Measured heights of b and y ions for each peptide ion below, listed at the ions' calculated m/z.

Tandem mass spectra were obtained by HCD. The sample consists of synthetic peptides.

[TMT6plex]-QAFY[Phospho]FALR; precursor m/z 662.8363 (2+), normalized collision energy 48
175.1190(100) = y1
288.2030(16) = y2
358.2288(59) = b1
359.2401(13) = y3
429.2659(57) = b2
506.3085(10) = y4
576.3343(73) = b3
749.3382(3) = y5
819.3640(29) = b4
896.4066(3) = y6
966.4324(7) = b5
967.4437(8) = y7
1037.4695(2) = b6

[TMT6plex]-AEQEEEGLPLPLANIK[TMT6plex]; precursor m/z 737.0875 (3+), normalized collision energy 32
301.2073(3) = b1
376.2757(49) = y1
430.2499(5) = b2
442.7920(87) = y6++
489.3598(16) = y2
499.3340(3) = y7++
547.8604(15) = y8++
558.3085(9) = b3
603.4027(40) = y3
604.4024(11) = y9++
674.4398(44) = y4
687.3511(18) = b4
787.5239(10) = y5
816.3937(14) = b5
884.5767(100) = y6
945.4363(12) = b6
997.6607(5) = y7
1002.4578(96) = b7
1094.7135(40) = y8
1115.5417(91) = b8
1212.5946(4) = b9
1325.6786(25) = b10

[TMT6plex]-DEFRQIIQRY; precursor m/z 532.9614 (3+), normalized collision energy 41
182.0812(10) = y1
338.1823(8) = y2
345.1971(55) = b1
389.2083(34) = b4++
453.2375(37) = b5++
466.2408(26) = y3
474.2397(100) = b2
488.7880(2) = y7++
509.7796(40) = b6++
562.3222(29) = y8++
566.3217(28) = b7++
579.3250(51) = y4
621.3082(32) = b3
626.8435(23) = y9++
630.3509(30) = b8++
692.4090(30) = y5
777.4092(12) = b4
820.4676(36) = y6
905.4678(2) = b5
1018.5519(3) = b6

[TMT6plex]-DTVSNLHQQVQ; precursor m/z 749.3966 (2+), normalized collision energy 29
147.0764(8) = y1
246.1448(5) = y2
345.1971(5) = b1
374.2034(2) = y3
446.2448(3) = b2
498.7692(30) = b7++
502.2620(3) = y4
545.3132(5) = b3
562.7985(65) = b8++
626.8278(100) = b9++
632.3453(4) = b4
639.3209(7) = y5
676.3620(48) = b10++
746.3882(25) = b5
859.4723(41) = b6
953.4799(1) = y8
996.5312(18) = b7
1124.5897(5) = b8

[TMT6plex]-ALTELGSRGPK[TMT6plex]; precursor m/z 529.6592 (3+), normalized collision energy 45
237.1679(10) = y2++
301.2073(64) = b1
343.7292(2) = y4++
376.2757(96) = y1
387.2452(2) = y5++
414.2914(47) = b2
415.7559(4) = y6++
472.2979(26) = y7++
473.3285(45) = y2
515.3391(52) = b3
529.3138(19) = b8++
530.3500(76) = y3
536.8193(6) = y8++
587.3431(10) = y9++
606.3509(3) = b10++
643.8851(9) = y10++
644.3817(100) = b4
757.4657(22) = b5
814.4872(29) = b6
830.5046(10) = y6
943.5886(5) = y7
1072.6312(14) = y8
1114.6418(3) = b9
1173.6790(9) = y9
1286.7629(4) = y10

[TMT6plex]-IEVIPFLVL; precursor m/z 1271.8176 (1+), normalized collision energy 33
343.2543(11) = b1
472.2969(60) = b2
571.3653(100) = b3
588.3755(5) = y5
684.4493(75) = b4
701.4596(1) = y6
781.5021(3) = b5
928.5705(16) = b6
1041.6545(8) = b7
1140.7230(6) = b8

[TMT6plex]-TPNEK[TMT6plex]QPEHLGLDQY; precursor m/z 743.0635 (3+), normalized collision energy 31
182.0812(4) = y1
310.1397(9) = y2
331.2179(26) = b1
425.1667(4) = y3
514.8107(24) = b5++
542.3136(3) = b3
578.8400(68) = b6++
595.2722(3) = y5
627.3663(4) = b7++
671.3562(7) = b4
691.8876(100) = b8++
708.3563(6) = y6
760.4171(62) = b9++
778.9172(1) = y11++
816.9591(16) = b10++
845.4698(15) = b11++
902.0119(4) = b12++
948.9863(3) = y14++
959.5254(15) = b13++
1071.5105(3) = y9
1156.6726(1) = b6

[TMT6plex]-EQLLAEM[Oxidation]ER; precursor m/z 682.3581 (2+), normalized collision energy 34
175.1190(100) = y1
304.1616(21) = y2
359.2128(65) = b1
451.1969(15) = y3
487.2714(55) = b2
580.2396(3) = y4
600.3555(82) = b3
713.4395(81) = b4
764.3607(9) = y6
784.4766(70) = b5
877.4448(5) = y7
913.5192(74) = b6
1005.5034(7) = y8
1060.5546(5) = b7
1189.5972(6) = b8

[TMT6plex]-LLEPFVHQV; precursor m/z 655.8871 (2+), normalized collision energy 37
118.0863(2) = y1
246.1448(15) = y2
343.2543(28) = b1
383.2037(40) = y3
456.3383(25) = b2
482.2722(3) = y4
533.3184(20) = b7++
585.3809(100) = b3
597.3477(11) = b8++
682.4337(14) = b4
726.3933(4) = y6
829.5021(76) = b5
928.5705(67) = b6
1065.6294(4) = b7

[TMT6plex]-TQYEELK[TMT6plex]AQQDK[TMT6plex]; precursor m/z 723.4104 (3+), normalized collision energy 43
331.2179(51) = b1
376.2757(100) = y1
459.2765(37) = b2
491.3027(17) = y2
588.3611(4) = y6++
619.3613(14) = y3
622.3398(14) = b3
644.9031(3) = y7++
675.8871(8) = b7++
709.4244(3) = y8++
711.4056(4) = b8++
747.4199(11) = y4
751.3824(22) = b4
773.9457(2) = y9++
775.4349(2) = b9++
818.4570(19) = y5
839.4642(1) = b10++
855.4774(3) = y10++
880.4250(27) = b5
896.9777(3) = b11++
993.5090(10) = b6

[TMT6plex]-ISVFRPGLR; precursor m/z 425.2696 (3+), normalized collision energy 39
175.1190(48) = y1
221.6423(14) = y4++
288.2030(3) = y2
299.6928(2) = y5++
343.2543(21) = b1
345.2245(17) = y3
373.2270(2) = y6++
416.7657(16) = b5++
422.7612(2) = y7++
430.2863(65) = b2
442.2773(100) = y4
466.2773(19) = y8++
493.8029(20) = b7++
529.3547(49) = b3
676.4232(12) = b4
745.4468(3) = y6
931.5472(3) = y8

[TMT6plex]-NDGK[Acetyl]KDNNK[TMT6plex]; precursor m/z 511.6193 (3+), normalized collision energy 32
376.2757(100) = y1
407.7346(26) = b5++
424.2454(3) = y5++
459.2401(4) = b2
465.2481(22) = b6++
490.3187(85) = y2
522.2696(8) = b7++
604.3616(47) = y3
719.3885(63) = y4
814.4620(4) = b5